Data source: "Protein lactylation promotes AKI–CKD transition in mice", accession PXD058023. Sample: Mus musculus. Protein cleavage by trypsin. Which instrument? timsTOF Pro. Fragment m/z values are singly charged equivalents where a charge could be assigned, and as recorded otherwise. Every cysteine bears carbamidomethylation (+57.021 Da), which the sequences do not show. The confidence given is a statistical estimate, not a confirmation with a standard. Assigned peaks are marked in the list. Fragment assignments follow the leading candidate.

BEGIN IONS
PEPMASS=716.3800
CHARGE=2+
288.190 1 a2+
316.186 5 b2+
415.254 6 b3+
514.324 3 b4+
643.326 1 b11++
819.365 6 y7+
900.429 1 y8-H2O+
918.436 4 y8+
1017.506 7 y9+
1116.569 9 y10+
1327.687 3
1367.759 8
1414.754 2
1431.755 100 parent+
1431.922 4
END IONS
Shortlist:
* TK(+86.04)VVVTM(+15.99)EHSAK (low)